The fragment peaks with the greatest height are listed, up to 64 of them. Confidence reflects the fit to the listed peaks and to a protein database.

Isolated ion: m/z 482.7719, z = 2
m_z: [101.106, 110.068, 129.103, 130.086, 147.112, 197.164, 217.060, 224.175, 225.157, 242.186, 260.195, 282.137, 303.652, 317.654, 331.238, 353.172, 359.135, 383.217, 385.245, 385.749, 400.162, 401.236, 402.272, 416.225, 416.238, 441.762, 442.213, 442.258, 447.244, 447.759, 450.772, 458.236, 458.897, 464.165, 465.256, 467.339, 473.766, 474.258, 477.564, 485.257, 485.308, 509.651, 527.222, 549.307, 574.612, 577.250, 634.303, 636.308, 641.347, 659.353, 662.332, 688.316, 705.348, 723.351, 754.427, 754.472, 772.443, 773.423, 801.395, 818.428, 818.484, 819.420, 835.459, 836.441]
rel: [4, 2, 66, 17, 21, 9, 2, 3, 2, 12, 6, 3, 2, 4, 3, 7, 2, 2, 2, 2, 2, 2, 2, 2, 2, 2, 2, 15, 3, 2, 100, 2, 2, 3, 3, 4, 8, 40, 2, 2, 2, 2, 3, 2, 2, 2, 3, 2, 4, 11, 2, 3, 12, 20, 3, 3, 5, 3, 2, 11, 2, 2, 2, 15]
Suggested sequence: KLC(pam)M(ox)AALK 90%
Error: +4.9 ppm; Share of listed intensity explained: 83%; Cleavages seen: 7 of 7; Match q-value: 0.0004; Neutral mass: 963.529 Da
Assignments:
mz,ion
101.106,a1
129.103,y1-H2O
130.086,y1-NH3
147.112,y1
224.175,b2-H2O
225.157,b2-NH3
242.186,b2
260.195,y2
282.137,b4^2
317.654,b5^2
331.238,y3
353.172,b6^2
385.245,y4-NH3
402.272,y4
416.238,b3
450.772,prec-CH4SO^2
464.165,internal C(pam)M(ox)AA
473.766,prec-H2O^2
474.258,prec-NH3^2
485.308,y5-CH4SO
549.307,y5
634.303,b5
641.347,b6-CH4SO
659.353,y6-CH4SO
688.316,b6-NH3
705.348,b6
723.351,y6
754.427,b7-CH4SO
772.443,y7-CH4SO
801.395,b7-NH3
818.428,b7
819.420,y7-NH3
836.441,y7

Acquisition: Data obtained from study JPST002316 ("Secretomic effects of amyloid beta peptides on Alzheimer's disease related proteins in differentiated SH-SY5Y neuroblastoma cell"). Sample source (organism): Homo sapiens. Recorded for this sample: strain: SH-SY5Y; material: culture medium (secretome); differentiation: retinoic acid and BDNF; dose: 100 µg/mL; medium: DMEM with 10% FBS; method: nanoLC ZenoTOF 7600 DDA. Protein cleavage by trypsin. MS/MS fragmentation: HCD.